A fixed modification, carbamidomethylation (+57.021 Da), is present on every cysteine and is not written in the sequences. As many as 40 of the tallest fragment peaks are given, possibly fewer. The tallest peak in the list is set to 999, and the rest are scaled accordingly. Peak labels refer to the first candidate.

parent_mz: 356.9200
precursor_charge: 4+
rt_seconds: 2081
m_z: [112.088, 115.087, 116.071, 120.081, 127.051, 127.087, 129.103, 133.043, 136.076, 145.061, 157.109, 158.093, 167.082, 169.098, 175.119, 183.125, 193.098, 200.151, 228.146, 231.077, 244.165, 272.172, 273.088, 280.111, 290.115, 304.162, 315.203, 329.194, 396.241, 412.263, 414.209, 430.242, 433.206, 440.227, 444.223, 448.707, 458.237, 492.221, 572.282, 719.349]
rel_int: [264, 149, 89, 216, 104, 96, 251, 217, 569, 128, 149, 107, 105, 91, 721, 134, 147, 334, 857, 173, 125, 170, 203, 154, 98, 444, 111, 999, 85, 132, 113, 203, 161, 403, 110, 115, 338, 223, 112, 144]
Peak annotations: 112.088 imm R-NH3; 120.081 imm F; 133.043 imm C(cam); 157.109 y1-H2O; 158.093 y1-NH3; 175.119 y1; 200.151 a2; 228.146 b2; 304.162 y2; 329.194 a3; 430.242 a4; 433.206 y3; 440.227 b4-H2O; 448.707 y6++; 458.237 b4; 572.282 y4-NH3; 719.349 y5-NH3
Best match: RAETACFREER (prob. 0.90)
Error: -8.2 ppm | Bond coverage: 6 of 10 | Precursor neutral mass: 1423.651 Da | Order not fixed by the main ion series: R1-A2, E3-T4, C6-R8

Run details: The sample under study is from Homo sapiens. Proteins were subjected to digestion with trypsin. Dissociation method: HCD.